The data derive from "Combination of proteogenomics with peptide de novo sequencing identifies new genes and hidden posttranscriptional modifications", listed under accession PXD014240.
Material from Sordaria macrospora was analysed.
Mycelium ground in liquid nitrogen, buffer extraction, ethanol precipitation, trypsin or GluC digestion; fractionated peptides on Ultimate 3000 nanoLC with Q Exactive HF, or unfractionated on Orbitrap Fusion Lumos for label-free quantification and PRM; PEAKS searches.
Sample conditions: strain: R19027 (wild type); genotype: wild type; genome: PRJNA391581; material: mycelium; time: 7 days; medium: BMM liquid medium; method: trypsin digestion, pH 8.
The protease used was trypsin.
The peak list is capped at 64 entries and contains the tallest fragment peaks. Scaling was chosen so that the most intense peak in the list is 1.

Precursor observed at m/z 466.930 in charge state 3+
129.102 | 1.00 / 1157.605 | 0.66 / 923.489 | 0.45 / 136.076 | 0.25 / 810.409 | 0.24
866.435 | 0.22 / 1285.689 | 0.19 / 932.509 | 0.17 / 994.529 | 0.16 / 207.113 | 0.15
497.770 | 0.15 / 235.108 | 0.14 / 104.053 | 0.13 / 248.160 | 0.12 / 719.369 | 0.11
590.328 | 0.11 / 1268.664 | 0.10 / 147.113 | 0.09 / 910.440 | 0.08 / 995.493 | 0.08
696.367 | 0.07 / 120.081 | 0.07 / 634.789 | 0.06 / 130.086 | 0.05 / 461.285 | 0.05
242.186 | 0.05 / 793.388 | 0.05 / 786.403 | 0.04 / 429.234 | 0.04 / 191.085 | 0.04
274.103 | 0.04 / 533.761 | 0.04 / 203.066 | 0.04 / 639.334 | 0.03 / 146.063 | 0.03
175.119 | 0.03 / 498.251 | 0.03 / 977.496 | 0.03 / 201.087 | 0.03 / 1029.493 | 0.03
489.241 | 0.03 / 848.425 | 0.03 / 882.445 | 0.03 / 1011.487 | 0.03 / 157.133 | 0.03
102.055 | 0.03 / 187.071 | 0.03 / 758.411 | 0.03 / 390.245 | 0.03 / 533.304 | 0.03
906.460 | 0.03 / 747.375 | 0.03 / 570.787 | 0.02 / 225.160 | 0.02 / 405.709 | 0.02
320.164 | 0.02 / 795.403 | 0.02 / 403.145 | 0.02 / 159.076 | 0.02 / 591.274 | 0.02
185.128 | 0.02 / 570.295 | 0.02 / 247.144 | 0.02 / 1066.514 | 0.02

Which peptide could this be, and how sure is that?
LKYALNYRETK [firm, 99%]

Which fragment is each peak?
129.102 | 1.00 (y1-H2O) / 1157.605 | 0.66 (y9) / 923.489 | 0.45 (y7) / 136.076 | 0.25 (immonium Y) / 810.409 | 0.24 (y6)
866.435 | 0.22 (?) / 1285.689 | 0.19 (y10) / 932.509 | 0.17 (?) / 994.529 | 0.16 (y8) / 207.113 | 0.15 (internal-YA-CO)
497.770 | 0.15 (y8++) / 235.108 | 0.14 (internal-YA) / 104.053 | 0.13 (?) / 248.160 | 0.12 (y2) / 719.369 | 0.11 (?)
590.328 | 0.11 (?) / 1268.664 | 0.10 (y10-NH3) / 147.113 | 0.09 (y1) / 910.440 | 0.08 (?) / 995.493 | 0.08 (?)
696.367 | 0.07 (y5) / 120.081 | 0.07 (?) / 634.789 | 0.06 (?) / 130.086 | 0.05 (y1-NH3) / 461.285 | 0.05 (?)
242.186 | 0.05 (b2) / 793.388 | 0.05 (y6-NH3) / 786.403 | 0.04 (?) / 429.234 | 0.04 (y10+++) / 191.085 | 0.04 (?)
274.103 | 0.04 (?) / 533.761 | 0.04 (?) / 203.066 | 0.04 (?) / 639.334 | 0.03 (?) / 146.063 | 0.03 (?)
175.119 | 0.03 (?) / 498.251 | 0.03 (?) / 977.496 | 0.03 (y8-NH3) / 201.087 | 0.03 (?) / 1029.493 | 0.03 (?)
489.241 | 0.03 (?) / 848.425 | 0.03 (?) / 882.445 | 0.03 (?) / 1011.487 | 0.03 (?) / 157.133 | 0.03 (internal-AL-CO)
102.055 | 0.03 (immonium E) / 187.071 | 0.03 (?) / 758.411 | 0.03 (?) / 390.245 | 0.03 (?) / 533.304 | 0.03 (y4)
906.460 | 0.03 (y7-NH3) / 747.375 | 0.03 (?) / 570.787 | 0.02 (y9-NH3++) / 225.160 | 0.02 (b2-NH3) / 405.709 | 0.02 (y6++)
320.164 | 0.02 (?) / 795.403 | 0.02 (?) / 403.145 | 0.02 (?) / 159.076 | 0.02 (?) / 591.274 | 0.02 (?)
185.128 | 0.02 (internal-AL) / 570.295 | 0.02 (y9-H2O++) / 247.144 | 0.02 (?) / 1066.514 | 0.02 (?)